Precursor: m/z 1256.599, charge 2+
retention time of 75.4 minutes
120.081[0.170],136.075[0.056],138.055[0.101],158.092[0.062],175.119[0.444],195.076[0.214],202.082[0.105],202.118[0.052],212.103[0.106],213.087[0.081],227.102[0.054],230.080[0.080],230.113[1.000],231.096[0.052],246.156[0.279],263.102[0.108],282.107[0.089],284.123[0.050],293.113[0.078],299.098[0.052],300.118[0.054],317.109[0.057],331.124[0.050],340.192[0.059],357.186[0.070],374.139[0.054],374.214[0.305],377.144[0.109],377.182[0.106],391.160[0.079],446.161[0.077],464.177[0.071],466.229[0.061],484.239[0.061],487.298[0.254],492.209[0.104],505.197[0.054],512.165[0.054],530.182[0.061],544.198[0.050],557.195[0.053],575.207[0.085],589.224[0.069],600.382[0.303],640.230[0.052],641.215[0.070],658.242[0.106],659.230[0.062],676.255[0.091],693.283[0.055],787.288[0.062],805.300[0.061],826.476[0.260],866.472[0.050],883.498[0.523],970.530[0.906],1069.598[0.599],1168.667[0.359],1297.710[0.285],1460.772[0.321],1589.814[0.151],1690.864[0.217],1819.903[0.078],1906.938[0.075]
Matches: {"TQFDNSETEYEVVSGPELLQAR": "99%"}
Modifications: none
Calculated monoisotopic mass: 2511.1765 Da
Share of listed intensity explained: 84%
Cleavages seen: 19 of 21
Species: Treponema denticola
Precursor neutral mass: 2511.183 Da
Fragment matches: 230.113 b2, 970.530 y9, 1069.598 y10, 883.498 y8, 175.119 y1, 1168.667 y11, 1460.772 y13, 374.214 y3, 600.382 y5, 1297.710 y12, 246.156 y2, 826.476 y7, 487.298 y4, 1690.864 y15, 120.081 F immonium, 1589.814 y14, 377.144 internal FDN, 263.102 internal FD, 377.182 b3, 212.103 b2-H2O, 202.082 internal NS, 492.209 b4, 676.255 b6-NH3, 213.087 b2-NH3, 391.160 internal QFD, 293.113 internal EY, 1819.903 y16, 1906.938 y17, 464.177 internal FDNS, 357.186 y3-NH3, 589.224 b5-NH3, 158.092 y1-NH3, 805.300 b7-NH3, 317.109 internal DNS, 136.075 Y immonium, 693.283 b6, 227.102 internal PE, 202.118 a2, 231.096 internal ET, 299.098 internal DNS-H2O, 284.123 internal GPE, 866.472 y8-NH3, 331.124 internal NSE

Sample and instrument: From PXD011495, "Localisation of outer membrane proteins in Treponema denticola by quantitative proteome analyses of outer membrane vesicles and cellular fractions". Organism of origin: Treponema denticola ATCC 35405. Sample conditions: strain: ATCC 35405. Peptides were generated by digestion with trypsin. Mass spectrometer: Q Exactive.